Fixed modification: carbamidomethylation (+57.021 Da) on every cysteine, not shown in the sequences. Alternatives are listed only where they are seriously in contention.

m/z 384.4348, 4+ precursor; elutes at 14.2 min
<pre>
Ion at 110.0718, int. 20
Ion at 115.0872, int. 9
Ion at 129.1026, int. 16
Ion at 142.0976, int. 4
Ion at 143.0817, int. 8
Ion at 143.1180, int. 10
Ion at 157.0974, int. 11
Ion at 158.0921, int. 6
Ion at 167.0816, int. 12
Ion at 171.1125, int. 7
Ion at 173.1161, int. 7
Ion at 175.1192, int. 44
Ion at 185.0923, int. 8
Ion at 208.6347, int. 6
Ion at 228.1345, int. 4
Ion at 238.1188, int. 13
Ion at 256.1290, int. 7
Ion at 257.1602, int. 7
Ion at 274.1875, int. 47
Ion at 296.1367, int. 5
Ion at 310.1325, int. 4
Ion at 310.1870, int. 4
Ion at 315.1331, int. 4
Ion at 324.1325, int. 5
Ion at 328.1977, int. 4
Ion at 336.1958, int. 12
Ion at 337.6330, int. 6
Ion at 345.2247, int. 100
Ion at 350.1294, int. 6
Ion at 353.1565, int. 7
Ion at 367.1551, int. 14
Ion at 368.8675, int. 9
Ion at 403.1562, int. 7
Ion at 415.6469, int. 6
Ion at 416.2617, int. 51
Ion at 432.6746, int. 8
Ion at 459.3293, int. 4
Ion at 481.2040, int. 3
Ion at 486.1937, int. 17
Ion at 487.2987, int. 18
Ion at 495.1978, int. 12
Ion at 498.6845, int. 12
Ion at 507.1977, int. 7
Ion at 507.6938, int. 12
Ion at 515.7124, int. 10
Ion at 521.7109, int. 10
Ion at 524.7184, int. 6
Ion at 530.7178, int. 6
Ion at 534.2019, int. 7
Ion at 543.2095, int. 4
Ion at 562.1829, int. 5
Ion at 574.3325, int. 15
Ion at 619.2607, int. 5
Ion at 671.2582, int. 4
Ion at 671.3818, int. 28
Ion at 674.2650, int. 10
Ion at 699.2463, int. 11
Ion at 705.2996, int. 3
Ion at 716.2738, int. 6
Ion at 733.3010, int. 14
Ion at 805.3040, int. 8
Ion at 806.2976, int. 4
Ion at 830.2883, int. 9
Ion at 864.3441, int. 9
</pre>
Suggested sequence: NGTHADHMPSAAAVR (almost certain)
Mods: none
Chemical formula: C62H99N23O21S
Theoretical neutral mass: 1533.7107 Da
Mass error: -0.4 ppm
Intensity explained: 70%
Backbone bonds with an ion: 8 of 14
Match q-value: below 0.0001
Measured neutral mass: 1533.710 Da
Fragment matches:
<pre>
Ion at 110.0718, int. 20 = immonium H
Ion at 115.0872, int. 9 = internal-AA-CO
Ion at 129.1026, int. 16 = n/a
Ion at 142.0976, int. 4 = n/a
Ion at 143.0817, int. 8 = internal-AA
Ion at 143.1180, int. 10 = internal-AV-CO
Ion at 157.0974, int. 11 = internal-PS-CO
Ion at 158.0921, int. 6 = y1-NH3
Ion at 167.0816, int. 12 = internal-PS-H2O
Ion at 171.1125, int. 7 = internal-AV
Ion at 173.1161, int. 7 = y3(2+)
Ion at 175.1192, int. 44 = y1
Ion at 185.0923, int. 8 = internal-PS
Ion at 208.6347, int. 6 = y4(2+)
Ion at 228.1345, int. 4 = n/a
Ion at 238.1188, int. 13 = internal-PSA-H2O
Ion at 256.1290, int. 7 = internal-PSA
Ion at 257.1602, int. 7 = y2-NH3
Ion at 274.1875, int. 47 = y2
Ion at 296.1367, int. 5 = internal-GTH
Ion at 310.1325, int. 4 = n/a
Ion at 310.1870, int. 4 = n/a
Ion at 315.1331, int. 4 = n/a
Ion at 324.1325, int. 5 = internal-HAD
Ion at 328.1977, int. 4 = y3-NH3
Ion at 336.1958, int. 12 = y7(2+)
Ion at 337.6330, int. 6 = n/a
Ion at 345.2247, int. 100 = y3
Ion at 350.1294, int. 6 = n/a
Ion at 353.1565, int. 7 = n/a
Ion at 367.1551, int. 14 = b7(2+)
Ion at 368.8675, int. 9 = n/a
Ion at 403.1562, int. 7 = n/a
Ion at 415.6469, int. 6 = n/a
Ion at 416.2617, int. 51 = y4
Ion at 432.6746, int. 8 = b8(2+)
Ion at 459.3293, int. 4 = n/a
Ion at 481.2040, int. 3 = n/a
Ion at 486.1937, int. 17 = n/a
Ion at 487.2987, int. 18 = y5
Ion at 495.1978, int. 12 = n/a
Ion at 498.6845, int. 12 = n/a
Ion at 507.1977, int. 7 = n/a
Ion at 507.6938, int. 12 = n/a
Ion at 515.7124, int. 10 = b10-H2O(2+)
Ion at 521.7109, int. 10 = n/a
Ion at 524.7184, int. 6 = b10(2+)
Ion at 530.7178, int. 6 = n/a
Ion at 534.2019, int. 7 = n/a
Ion at 543.2095, int. 4 = n/a
Ion at 562.1829, int. 5 = n/a
Ion at 574.3325, int. 15 = y6
Ion at 619.2607, int. 5 = n/a
Ion at 671.2582, int. 4 = n/a
Ion at 671.3818, int. 28 = y7
Ion at 674.2650, int. 10 = n/a
Ion at 699.2463, int. 11 = n/a
Ion at 705.2996, int. 3 = a7
Ion at 716.2738, int. 6 = b7-NH3
Ion at 733.3010, int. 14 = b7
Ion at 805.3040, int. 8 = n/a
Ion at 806.2976, int. 4 = n/a
Ion at 830.2883, int. 9 = n/a
Ion at 864.3441, int. 9 = b8
</pre>

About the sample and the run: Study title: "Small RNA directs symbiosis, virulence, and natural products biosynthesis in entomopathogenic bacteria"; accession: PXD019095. Derived from Photorhabdus laumondii. The protease here was trypsin. Acquisition was done on Q Exactive.